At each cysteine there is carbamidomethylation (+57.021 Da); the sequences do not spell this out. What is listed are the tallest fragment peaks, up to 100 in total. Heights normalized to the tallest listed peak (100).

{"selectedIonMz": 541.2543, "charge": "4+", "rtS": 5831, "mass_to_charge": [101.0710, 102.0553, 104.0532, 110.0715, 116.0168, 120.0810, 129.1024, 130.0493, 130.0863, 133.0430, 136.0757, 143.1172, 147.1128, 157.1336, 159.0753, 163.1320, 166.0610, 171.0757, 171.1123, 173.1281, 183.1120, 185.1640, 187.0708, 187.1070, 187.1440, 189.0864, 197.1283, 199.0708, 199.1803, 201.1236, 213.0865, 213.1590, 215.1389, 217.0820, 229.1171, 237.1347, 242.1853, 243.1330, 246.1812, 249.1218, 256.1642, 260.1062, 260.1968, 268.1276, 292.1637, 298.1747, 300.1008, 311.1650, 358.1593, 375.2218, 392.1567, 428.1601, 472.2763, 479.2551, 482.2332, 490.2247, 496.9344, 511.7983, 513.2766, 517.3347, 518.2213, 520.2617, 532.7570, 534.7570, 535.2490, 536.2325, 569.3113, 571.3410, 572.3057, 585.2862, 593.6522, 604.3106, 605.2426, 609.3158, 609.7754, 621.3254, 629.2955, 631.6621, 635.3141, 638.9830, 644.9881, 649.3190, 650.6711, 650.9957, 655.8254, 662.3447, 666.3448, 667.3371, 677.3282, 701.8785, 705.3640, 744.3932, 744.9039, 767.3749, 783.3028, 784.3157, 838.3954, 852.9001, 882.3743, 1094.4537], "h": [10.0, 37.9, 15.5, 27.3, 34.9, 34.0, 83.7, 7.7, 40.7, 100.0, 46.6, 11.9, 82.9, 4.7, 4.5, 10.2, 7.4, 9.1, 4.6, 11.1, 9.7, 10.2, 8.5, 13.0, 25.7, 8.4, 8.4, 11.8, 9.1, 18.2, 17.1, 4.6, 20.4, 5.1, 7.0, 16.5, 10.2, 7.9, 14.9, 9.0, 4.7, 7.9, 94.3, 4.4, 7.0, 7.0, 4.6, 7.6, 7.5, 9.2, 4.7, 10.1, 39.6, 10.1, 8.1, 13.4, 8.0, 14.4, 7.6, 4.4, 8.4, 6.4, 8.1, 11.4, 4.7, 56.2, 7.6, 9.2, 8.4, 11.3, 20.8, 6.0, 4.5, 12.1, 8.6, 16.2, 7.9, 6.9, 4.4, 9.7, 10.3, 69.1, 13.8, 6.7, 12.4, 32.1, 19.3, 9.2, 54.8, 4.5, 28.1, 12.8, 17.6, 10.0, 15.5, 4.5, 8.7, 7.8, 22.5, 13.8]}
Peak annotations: y_1 +K (147.1128) | y_2 +I (260.1968) | y_3 +N[+0.9840] (375.2218) | y_4 +P (472.2763) | y_5 +V (571.3410) | y_9 2+ (534.7570) | y_10 2+ +T (585.2862) | y_12 2+ +PS (677.3282) | b_2 +KY (292.1637) | b_4 +ED (536.2325) | b_5 +I (649.3190) | y_1-H2O (129.1024) | y_1-NH3 (130.0863) | y_2-H2O (242.1853) | b_4-H2O (518.2213) | b_4-NH3 2+ (260.1062) | a_5 (621.3254) | internal EDI (358.1593) | immonium E (102.0553) | immonium M (104.0532) | immonium H (110.0715) | immonium C(cam) (133.0430) | immonium Y (136.0757)
Proposed sequence: KYEDICPSTHNMDVPN[+0.9840]IK
Match probability: 99%
PTMs: deamidation on N16
Calculated mass: 2160.9820 Da
Measured neutral mass: 2160.988 Da
Residues whose order the peaks leave open: K1-Y2, E3-D4, P7-S8, H10-D13

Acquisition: Sample from Homo sapiens. The sample: material: colorectal tissue, microdissected cells (FFPE); clinical group: adenoma. The peptides result from digestion with trypsin. MS2 fragmentation method: HCD.